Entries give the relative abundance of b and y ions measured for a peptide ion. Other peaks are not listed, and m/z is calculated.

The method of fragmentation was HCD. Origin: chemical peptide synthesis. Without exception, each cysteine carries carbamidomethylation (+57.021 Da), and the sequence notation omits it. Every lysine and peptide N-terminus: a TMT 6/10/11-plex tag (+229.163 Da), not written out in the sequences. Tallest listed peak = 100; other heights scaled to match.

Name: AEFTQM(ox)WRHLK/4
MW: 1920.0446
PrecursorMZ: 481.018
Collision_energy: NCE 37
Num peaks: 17
245.184 2 y2²⁺
301.207 18 b1
313.713 6 y3²⁺
376.276 33 y1
391.764 8 y4²⁺
430.250 100 b2
484.803 29 y5²⁺
489.360 17 y2
558.321 23 y6²⁺
577.318 53 b3
622.350 12 y7²⁺
626.419 11 y3
648.324 4 b8²⁺
672.874 5 y8²⁺
678.366 14 b4
716.853 2 b9²⁺
806.425 5 b5

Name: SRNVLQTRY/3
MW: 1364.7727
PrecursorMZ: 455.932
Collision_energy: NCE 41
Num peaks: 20
182.081 17 y1
237.155 57 b2²⁺
294.177 45 b3²⁺
317.202 23 b1
338.182 11 y2
343.711 43 b4²⁺
400.253 49 b5²⁺
439.230 38 y3
464.282 53 b6²⁺
473.303 15 b2
514.806 32 b7²⁺
525.296 23 y8²⁺
567.289 100 y4
587.346 8 b3
680.373 85 y5
686.415 17 b4
779.441 25 y6
799.499 13 b5
893.484 25 y7
927.557 6 b6

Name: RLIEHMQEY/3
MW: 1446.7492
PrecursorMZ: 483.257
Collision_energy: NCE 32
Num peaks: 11
182.081 17 y1
371.245 21 b4²⁺
386.271 1 b1
439.774 100 b5²⁺
505.294 45 b6²⁺
569.324 33 b7²⁺
612.439 1 b3
633.845 11 b8²⁺
741.482 9 b4
878.541 7 b5
1009.581 2 b6

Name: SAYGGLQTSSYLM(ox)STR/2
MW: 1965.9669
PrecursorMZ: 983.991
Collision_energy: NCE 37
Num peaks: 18
175.119 79 y1
276.167 32 y2
317.202 86 b1
363.199 34 y3
388.239 100 b2
510.234 3 y4
551.303 67 b3
608.324 36 b4
665.346 80 b5
778.430 64 b6
873.413 4 y7
906.488 56 b7
1007.536 26 b8
1094.568 17 b9
1181.600 22 b10
1189.552 3 y10
1344.663 15 b11
1457.747 10 b12

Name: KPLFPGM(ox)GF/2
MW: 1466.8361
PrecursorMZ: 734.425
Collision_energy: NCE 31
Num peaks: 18
166.086 4 y1
223.108 4 y2
370.143 8 y3
427.165 2 y4
472.820 76 b4²⁺
521.347 6 b5²⁺
524.217 58 y5
549.857 49 b6²⁺
587.428 100 b1
623.375 22 b7²⁺
651.886 13 b8²⁺
671.286 11 y6
684.481 4 b2
797.565 36 b3
881.423 10 y8
944.633 87 b4
1098.708 7 b6
1245.743 3 b7

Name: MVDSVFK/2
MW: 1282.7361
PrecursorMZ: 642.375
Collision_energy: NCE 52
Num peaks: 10
361.211 100 b1
376.276 34 y1
460.279 19 b2
523.344 20 y2
575.306 83 b3
622.413 3 y3
662.338 24 b4
709.445 5 y4
761.406 2 b5
824.472 1 y5

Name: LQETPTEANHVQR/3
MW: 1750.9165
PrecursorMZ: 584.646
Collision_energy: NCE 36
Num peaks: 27
175.119 20 y1
270.156 19 y4²⁺
303.178 21 y2
327.178 7 y5²⁺
343.254 29 b1
362.696 8 y6²⁺
402.246 31 y3
471.313 53 b2
477.741 6 y8²⁺
526.268 19 y9²⁺
539.305 30 y4
576.791 2 y10²⁺
600.355 100 b3
653.348 37 y5
675.846 3 b10²⁺
701.403 92 b4
724.385 45 y6
725.380 14 b11²⁺
789.410 1 b12²⁺
853.427 34 y7
899.504 9 b6
954.475 27 y8
1028.546 8 b7
1051.528 37 y9
1099.583 4 b8
1152.576 2 y10
1213.626 7 b9

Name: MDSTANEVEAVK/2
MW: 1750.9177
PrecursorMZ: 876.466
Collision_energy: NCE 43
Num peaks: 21
361.211 30 b1
376.276 85 y1
475.344 30 y2
476.238 100 b2
546.381 34 y3
563.270 27 b3
664.317 30 b4
675.424 18 y4
735.354 24 b5
774.492 10 y5
849.397 30 b6
903.535 3 y6
978.440 40 b7
1017.578 4 y7
1077.508 14 b8
1088.615 3 y8
1206.551 15 b9
1276.695 2 y10
1277.588 8 b10
1376.656 1 b11
1391.722 1 y11

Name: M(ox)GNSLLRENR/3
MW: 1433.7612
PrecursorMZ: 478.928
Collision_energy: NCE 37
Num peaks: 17
175.119 76 y1
287.656 7 y4²⁺
289.162 9 y2
344.198 10 y5²⁺
377.206 5 b1
400.741 7 y6²⁺
418.204 11 y3
444.257 9 y7²⁺
501.278 10 y8²⁺
529.789 100 y9²⁺
548.270 8 b3
574.306 16 y4
630.832 2 b9²⁺
635.302 25 b4
687.390 17 y5
748.386 8 b5
1058.570 6 y9

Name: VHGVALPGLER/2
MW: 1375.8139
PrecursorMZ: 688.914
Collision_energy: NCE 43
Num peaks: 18
175.119 100 y1
304.162 8 y2
329.239 85 b1
347.216 13 b5²⁺
417.246 4 y3
466.298 29 b2
474.267 4 y4
523.319 81 b3
571.320 40 y5
622.387 49 b4
684.404 7 y6
693.424 40 b5
755.441 14 y7
806.509 9 b6
854.509 7 y8
911.531 25 y9
1048.590 18 y10
1202.709 3 b10